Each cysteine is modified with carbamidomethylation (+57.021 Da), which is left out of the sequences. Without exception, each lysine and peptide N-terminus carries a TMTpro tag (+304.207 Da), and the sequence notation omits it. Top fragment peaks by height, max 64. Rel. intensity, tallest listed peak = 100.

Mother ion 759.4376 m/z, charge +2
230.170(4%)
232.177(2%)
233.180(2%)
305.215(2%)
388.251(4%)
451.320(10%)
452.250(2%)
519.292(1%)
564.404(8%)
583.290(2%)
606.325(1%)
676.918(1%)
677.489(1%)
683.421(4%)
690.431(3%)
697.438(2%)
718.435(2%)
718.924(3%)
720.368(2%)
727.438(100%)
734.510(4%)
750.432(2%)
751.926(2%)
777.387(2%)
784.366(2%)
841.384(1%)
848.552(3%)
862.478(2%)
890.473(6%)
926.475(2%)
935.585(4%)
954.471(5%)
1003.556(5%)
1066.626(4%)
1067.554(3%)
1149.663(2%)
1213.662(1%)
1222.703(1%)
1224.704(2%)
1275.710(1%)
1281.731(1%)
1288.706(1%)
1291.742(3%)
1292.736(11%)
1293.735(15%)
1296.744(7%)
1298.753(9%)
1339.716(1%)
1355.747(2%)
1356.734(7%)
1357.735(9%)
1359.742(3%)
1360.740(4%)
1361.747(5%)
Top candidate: M[Oxidation]MSNGILK, 0.99
Modifications: oxidation on M1; Calculated monoisotopic mass: 1516.8603 Da; Precursor mass error: +0.3 ppm; Share of listed intensity explained: 60%; Bond coverage: 7 of 7; Observed mass: 1516.861 Da; Order not fixed by the main ion series: none
Matched peaks: 305.215: tag ion; 451.320: y1; 452.250: b1; 519.292: b2-CH4SO; 564.404: y2; 583.290: b2; 606.325: b3-CH4SO; 677.489: y3; 720.368: b4-CH4SO; 727.438: precursor-CH4SO++; 734.510: y4; 750.432: precursor-H2O++; 777.387: b5-CH4SO; 784.366: b4; 841.384: b5; 848.552: y5; 890.473: b6-CH4SO; 926.475: a6; 935.585: y6; 954.471: b6; 1003.556: b7-CH4SO; 1066.626: y7; 1067.554: b7

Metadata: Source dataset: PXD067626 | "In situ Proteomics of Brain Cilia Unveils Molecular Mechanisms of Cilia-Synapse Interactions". The sample was taken from Mus musculus. Recorded for this sample: extract: streptavidin-enriched biotinylated proteins; fraction: fraction 10. The protein sample was treated with trypsin for digestion. Ions fragmented via HCD.